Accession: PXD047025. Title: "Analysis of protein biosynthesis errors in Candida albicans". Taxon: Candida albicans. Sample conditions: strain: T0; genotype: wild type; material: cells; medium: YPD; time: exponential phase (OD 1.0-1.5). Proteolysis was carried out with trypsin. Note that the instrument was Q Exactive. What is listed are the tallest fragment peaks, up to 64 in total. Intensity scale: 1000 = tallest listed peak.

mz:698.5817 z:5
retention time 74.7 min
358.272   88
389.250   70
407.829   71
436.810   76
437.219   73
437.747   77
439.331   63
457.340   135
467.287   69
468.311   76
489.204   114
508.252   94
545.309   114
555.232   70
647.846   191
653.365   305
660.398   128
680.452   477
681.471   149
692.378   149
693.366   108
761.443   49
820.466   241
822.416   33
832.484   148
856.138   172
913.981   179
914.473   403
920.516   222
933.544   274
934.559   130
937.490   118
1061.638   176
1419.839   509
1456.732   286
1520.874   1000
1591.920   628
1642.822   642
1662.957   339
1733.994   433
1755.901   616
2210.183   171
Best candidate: AEVHALAFSPNRYWLAAATTSGIKIFKLQER
Match probability: 90%
Mass error: -0.2 ppm | Share of listed intensity explained: 62% | Bonds covered: 14 of 30 | From protein: Small ribosomal subunit protein RACK1 (ASC1, P83774) | Protein positions: 235-265 | Protein's organism: Candida albicans | Precursor neutral mass: 3487.872 Da
Ions assigned:
437.219 → b4+
467.287 → y7++
508.252 → b5+
545.309 → y4+
692.378 → b7+
820.466 → y6+
913.981 → b16++
933.544 → y7+
1061.638 → y8+
1419.839 → y12+
1456.732 → b13+
1520.874 → y13+
1591.920 → y14+
1642.822 → b14+
1662.957 → y15+
1733.994 → y16+
1755.901 → b15+